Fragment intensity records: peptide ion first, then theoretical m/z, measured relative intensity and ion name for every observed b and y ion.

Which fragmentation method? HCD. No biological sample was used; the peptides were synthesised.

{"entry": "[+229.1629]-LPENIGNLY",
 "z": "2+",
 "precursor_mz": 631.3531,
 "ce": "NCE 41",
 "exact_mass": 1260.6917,
 "mz": [182.081,295.165,343.254,440.307,569.350,683.393,796.477,853.498,967.541],
 "rel": [60,40,589,30,350,999,80,180,170],
 "ion": ["y1","y2","b1","b2","b3","b4","b5","b6","b7"]}

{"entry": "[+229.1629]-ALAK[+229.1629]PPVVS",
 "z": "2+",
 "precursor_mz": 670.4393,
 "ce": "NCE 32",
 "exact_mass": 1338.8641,
 "mz": [301.207,401.239,414.291,421.797,470.323,485.328,498.292,518.850,568.384,617.918,842.586,855.550,926.587,1039.671],
 "rel": [210,20,150,430,80,120,529,10,999,769,240,60,50,60],
 "ion": ["b1","y4","b2","b4++","b5++","b3","y5","b6++","b7++","b8++","b4","y6","y7","y8"]}

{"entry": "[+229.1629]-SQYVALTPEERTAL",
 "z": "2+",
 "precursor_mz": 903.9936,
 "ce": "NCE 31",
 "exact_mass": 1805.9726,
 "mz": [317.202,445.261,460.288,589.330,608.324,707.393,718.373,752.404,778.430,802.928,815.426,838.446,891.514,916.473,992.561,1029.557,1100.595,1199.663,1218.657,1347.699,1362.726,1490.785],
 "rel": [372,610,322,863,728,898,34,491,779,186,677,339,796,508,999,288,711,440,288,68,288,135],
 "ion": ["b1","b2","y4","y5","b3","b4","y6","b11++","b5","b12++","y7","b13++","b6","y8","b7","y9","y10","y11","b9","b10","y12","y13"]}

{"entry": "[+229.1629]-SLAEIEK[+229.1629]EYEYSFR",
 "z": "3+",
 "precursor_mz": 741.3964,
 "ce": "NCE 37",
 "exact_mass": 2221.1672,
 "mz": [175.119,317.202,322.187,409.219,430.286,501.323,572.283,615.379,630.366,675.848,679.900,701.325,740.370,743.450,761.432,796.912,825.953,861.433,864.389,872.493,896.951,907.485,951.001,953.493,993.431,1024.535,1350.689,1479.732,1592.816],
 "rel": [999,619,130,140,430,430,629,300,829,330,609,120,90,250,300,230,769,100,340,260,200,210,180,140,160,340,40,50,20],
 "ion": ["y1","b1","y2","y3","b2","b3","y4","b7++","b4","y8++","b8++","y5","y9++","b5","b9++","y10++","b10++","y11++","y6","b6","y12++","b11++","b12++","y13++","y7","b13++","y8","y9","y10"]}

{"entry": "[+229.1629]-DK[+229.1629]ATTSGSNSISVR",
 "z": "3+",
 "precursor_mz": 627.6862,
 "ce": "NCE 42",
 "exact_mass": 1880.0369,
 "mz": [175.119,274.187,345.197,351.731,361.219,387.250,437.774,474.303,488.297,531.813,560.324,561.336,603.840,660.862,675.378,702.455,704.378,760.920,762.410,768.931,773.492,804.436,819.432,853.970,906.464,1007.512,1108.559,1179.596,1206.673],
 "rel": [999,120,549,200,180,200,290,250,190,160,250,150,350,599,100,30,450,50,70,260,20,40,150,110,220,150,110,80,10],
 "ion": ["y1","y2","b1","b2++","y3","b3++","b4++","y4","b5++","b6++","b7++","y5","b8++","b9++","y6","b2","b10++","b11++","y7","y13++","b3","b12++","y8","b13++","y9","y10","y11","y12","b8"]}